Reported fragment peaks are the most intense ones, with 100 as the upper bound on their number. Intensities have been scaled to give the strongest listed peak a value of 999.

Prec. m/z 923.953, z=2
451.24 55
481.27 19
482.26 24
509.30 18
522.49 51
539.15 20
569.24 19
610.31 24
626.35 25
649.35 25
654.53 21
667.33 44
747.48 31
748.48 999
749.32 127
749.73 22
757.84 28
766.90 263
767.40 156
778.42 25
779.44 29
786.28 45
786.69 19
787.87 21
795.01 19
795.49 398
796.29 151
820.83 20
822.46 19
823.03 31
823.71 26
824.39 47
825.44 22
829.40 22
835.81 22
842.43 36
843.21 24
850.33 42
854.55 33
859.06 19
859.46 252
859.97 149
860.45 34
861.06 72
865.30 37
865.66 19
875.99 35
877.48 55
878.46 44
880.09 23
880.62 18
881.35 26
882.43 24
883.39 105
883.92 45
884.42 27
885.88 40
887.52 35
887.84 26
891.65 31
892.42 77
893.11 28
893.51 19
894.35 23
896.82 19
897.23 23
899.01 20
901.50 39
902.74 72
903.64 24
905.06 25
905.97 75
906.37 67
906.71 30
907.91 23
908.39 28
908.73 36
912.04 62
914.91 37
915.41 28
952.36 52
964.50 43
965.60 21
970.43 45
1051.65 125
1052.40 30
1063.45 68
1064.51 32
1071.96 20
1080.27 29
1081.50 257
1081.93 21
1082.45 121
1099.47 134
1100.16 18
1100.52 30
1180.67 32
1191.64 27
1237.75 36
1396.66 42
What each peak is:
y1 +K(+304.21) 451.24
y2 +A 522.49
y4 +PE 748.48
y5 +E 877.48
y6 +S 964.50
y7 +S 1051.65
y8 +E 1180.67
y12(2+) 766.90
y13(2+) +G 795.49
b6 610.31
b7 +G 667.33
b9 +ES 883.39
b10 +S 970.43
b11 +E 1099.47
b14 +PEA 1396.66
b7-H2O 649.35
b8-H2O 778.42
b9-H2O 865.30
b10-H2O 952.36
b11-H2O 1081.50
y5-H2O or y14(2+) 859.46
y4+i 749.32
y6+i 965.60
Leading candidate: (+42.01)-SQGPPTGESSEPEAK(+304.21), 0.99
Mods: acetylation on the N-terminus and a TMTpro tag on K15 | Theoretical neutral mass: 1845.8917 Da | Explained intensity: 53% | Bond coverage: 10 of 14 | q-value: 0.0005 | Protein match: Nonsense-mediated mRNA decay factor SMG5 (SMG5, Q9UPR3) | Location: 2-16 | Stretches of unproven order: S1-Q2, P4-T6, P12-E13

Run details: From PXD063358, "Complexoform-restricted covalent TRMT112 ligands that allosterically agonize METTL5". This sample is of Homo sapiens origin. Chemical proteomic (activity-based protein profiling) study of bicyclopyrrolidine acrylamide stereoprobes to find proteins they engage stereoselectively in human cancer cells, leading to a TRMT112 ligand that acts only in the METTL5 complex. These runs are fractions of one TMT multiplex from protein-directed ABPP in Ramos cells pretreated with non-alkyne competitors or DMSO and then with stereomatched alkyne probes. Sample details: strain: Ramos; material: cells; extract: streptavidin enrichment of probe-labelled proteins (protein-directed ABPP); method: TMT multiplex, MS3, Orbitrap; multiplexed conditions: DMSO or competitors FWG-1A, FWG-1B, FWG-2A, FWG-2B (50 µM, 3 h) followed by alkyne probes FWG-3A, FWG-3B, FWG-4A, FWG-4B (10 µM, 1 h); fraction: 02. Cleaved with trypsin. Fragmentation used: CID. Fragment masses are of low resolution, good to about 0.5 m/z.